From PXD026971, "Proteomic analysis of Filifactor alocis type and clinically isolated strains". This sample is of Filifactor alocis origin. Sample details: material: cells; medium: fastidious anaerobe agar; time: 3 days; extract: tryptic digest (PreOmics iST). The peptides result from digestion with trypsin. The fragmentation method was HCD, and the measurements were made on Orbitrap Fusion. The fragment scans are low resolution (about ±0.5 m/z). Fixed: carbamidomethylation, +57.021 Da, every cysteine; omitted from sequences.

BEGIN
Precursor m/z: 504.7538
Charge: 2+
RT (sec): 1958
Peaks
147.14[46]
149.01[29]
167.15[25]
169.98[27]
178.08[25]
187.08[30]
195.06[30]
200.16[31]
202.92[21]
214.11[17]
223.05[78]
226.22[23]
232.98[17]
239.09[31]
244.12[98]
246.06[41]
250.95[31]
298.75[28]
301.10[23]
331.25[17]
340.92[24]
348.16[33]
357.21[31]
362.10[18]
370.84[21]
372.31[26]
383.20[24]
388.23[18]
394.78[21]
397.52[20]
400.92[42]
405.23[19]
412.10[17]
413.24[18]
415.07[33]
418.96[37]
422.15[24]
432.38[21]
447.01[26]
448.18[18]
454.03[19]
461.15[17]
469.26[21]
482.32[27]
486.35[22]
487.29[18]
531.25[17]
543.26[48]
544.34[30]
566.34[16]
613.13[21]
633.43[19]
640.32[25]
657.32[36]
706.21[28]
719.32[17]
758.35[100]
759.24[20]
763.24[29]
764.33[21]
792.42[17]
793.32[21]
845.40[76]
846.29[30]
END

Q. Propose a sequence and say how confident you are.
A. YSTNGELPK (0.99)

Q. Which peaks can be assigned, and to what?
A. 758.35 y(7), 244.12 y(2), 223.05 a(2), 845.40 y(8), 543.26 y(5), 147.14 y(1), 657.32 y(6), 250.95 b(2), 357.21 y(3), 846.29 y(8) isotope, 640.32 y(6)-NH3, 486.35 y(4), 469.26 y(4)-NH3, 759.24 y(7) isotope, 232.98 b(2)-H2O

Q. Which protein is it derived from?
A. Copper amine oxidase-like N-terminal domain-containing protein (HMPREF0389_01643, D6GU53), residues 133 to 141.

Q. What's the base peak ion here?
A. For m/z 758.35, the assignment is y(7): the last 7 residues (TNGELPK), charge 1+.

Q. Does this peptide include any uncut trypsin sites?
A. It has none.